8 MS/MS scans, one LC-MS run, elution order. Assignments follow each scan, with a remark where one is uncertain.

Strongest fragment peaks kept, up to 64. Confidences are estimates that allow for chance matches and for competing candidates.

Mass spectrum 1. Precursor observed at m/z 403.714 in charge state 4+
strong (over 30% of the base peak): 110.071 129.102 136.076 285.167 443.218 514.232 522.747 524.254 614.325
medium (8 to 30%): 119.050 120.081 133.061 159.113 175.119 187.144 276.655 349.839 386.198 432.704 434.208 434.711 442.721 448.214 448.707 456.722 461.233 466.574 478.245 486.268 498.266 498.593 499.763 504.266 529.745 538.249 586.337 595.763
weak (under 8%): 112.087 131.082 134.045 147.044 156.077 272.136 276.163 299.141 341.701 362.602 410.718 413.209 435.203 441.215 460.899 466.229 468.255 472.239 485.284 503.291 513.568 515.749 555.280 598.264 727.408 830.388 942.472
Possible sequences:
1. TLRDQINSDHRTR, 98%
Matched peaks:
110.071,immonium H
112.087,immonium R-NH3
175.119,y1
187.144,a2
276.163,y2
276.655,y4-NH3^2+
285.167,y4^2+
386.198,y6^2+
434.208,y7-H2O^2+
434.711,y7-NH3^2+
443.218,y7^2+
466.574,y11^3+
468.255,b4-H2O
486.268,b4
499.763,y8^2+
504.266,y12^3+
555.280,y9-NH3^2+
614.325,b5
727.408,b6

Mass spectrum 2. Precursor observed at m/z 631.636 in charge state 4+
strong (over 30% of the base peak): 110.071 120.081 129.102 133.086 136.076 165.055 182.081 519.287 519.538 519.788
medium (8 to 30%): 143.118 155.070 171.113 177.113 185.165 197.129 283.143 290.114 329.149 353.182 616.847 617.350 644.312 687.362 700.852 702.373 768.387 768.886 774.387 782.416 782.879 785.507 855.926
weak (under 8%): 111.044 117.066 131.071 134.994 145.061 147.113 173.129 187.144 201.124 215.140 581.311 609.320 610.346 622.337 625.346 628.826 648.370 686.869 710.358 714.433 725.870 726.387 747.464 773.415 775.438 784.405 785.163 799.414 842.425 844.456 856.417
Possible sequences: no reliable match

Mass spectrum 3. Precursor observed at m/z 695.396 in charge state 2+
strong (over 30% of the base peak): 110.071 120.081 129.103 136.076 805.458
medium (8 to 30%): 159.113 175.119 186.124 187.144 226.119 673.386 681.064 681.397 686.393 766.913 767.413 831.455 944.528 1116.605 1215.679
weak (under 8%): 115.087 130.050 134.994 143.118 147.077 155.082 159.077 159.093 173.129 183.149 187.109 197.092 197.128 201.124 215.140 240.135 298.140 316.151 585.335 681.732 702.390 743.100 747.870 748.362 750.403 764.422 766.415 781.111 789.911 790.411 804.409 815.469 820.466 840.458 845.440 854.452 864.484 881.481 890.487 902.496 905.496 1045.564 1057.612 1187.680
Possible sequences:
1. [Acetyl]-TATLRPYLSAVR, 95%
Matched peaks:
136.076,immonium Y
175.119,y1
187.109,a2
197.092,b2-H2O
298.140,b3-H2O
316.151,b3
585.335,b5
686.393,p-H2O^2+
805.458,y7
944.528,y8-NH3
1045.564,b9
1057.612,y9-NH3
1116.605,b10
1187.680,a11
1215.679,b11

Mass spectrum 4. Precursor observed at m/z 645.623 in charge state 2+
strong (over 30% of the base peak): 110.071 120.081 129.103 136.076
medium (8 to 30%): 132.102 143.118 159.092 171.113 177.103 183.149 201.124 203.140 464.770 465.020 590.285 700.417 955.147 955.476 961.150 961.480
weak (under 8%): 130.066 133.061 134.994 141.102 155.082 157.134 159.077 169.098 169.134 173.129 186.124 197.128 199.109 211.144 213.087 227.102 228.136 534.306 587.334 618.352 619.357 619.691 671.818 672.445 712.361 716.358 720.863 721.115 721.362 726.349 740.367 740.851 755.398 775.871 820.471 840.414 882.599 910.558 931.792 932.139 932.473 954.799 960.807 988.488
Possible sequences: unknown

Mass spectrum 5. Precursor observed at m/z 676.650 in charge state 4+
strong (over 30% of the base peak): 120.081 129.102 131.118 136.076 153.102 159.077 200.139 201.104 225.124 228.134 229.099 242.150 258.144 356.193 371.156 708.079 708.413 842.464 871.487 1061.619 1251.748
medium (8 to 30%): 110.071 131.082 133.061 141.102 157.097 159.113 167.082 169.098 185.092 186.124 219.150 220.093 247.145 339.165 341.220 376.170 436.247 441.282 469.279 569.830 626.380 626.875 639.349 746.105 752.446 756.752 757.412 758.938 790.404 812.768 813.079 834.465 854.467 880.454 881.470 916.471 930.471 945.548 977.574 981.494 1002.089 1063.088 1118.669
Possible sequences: no reliable match

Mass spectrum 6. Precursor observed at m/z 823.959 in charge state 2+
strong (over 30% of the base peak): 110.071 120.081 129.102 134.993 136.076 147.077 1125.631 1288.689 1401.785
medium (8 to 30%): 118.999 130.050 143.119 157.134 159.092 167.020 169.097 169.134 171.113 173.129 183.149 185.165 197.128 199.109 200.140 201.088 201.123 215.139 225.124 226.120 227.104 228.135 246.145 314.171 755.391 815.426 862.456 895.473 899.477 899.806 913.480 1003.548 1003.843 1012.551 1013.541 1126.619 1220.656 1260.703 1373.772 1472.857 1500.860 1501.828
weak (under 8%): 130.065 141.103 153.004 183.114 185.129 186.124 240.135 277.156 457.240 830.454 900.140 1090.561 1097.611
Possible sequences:
1. [Acetyl]-ASLLQSDRVLYLVQ, 98%
Matched peaks:
130.050,y1-NH3
136.076,immonium Y
147.077,y1
201.088,b2
228.135,y2-H2O
246.145,y2
314.171,b3
457.240,b8^2+
895.473,b8-H2O
913.480,b8
1012.551,b9
1125.631,b10
1220.656,y10
1260.703,a11
1288.689,b11
1401.785,b12
1472.857,a13
1500.860,b13

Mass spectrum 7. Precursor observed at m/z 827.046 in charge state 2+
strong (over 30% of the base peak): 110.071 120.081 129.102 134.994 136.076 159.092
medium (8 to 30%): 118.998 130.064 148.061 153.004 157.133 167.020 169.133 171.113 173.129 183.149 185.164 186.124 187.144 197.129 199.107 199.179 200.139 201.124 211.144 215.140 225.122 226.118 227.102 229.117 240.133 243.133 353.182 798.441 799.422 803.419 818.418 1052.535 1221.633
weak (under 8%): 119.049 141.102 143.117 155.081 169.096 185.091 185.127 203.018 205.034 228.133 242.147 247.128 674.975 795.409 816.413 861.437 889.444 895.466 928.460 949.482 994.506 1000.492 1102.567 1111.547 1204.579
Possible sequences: not identified

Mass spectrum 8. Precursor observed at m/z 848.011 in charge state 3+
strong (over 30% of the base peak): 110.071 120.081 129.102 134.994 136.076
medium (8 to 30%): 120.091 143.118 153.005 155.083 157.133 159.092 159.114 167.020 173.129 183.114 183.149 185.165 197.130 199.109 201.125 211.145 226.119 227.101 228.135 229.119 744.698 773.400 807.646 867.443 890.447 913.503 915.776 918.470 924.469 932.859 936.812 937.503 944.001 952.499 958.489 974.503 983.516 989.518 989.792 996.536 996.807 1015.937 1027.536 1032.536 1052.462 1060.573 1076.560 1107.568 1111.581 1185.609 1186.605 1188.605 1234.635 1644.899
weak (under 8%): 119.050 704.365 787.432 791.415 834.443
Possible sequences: no confident match

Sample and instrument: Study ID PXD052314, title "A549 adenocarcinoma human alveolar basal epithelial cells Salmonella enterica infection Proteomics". The study's record names Escherichia coli and Homo sapiens. The study asks whether proteasome-derived peptides act as antimicrobial defense peptides and how proteasome composition changes during bacterial infection. A549 lung epithelial cells were infected with Salmonella enterica for 1 or 4 hours in triplicate and analysed by whole-cell shotgun proteomics, peptidomics of proteasome-derived peptides (MAPP) and proteasome pull-down proteomics. The sample: strain: A549; material: cells. Measurement was carried out with no protease digestion. Fragmentation by HCD; spectra measured on Orbitrap Exploris 480.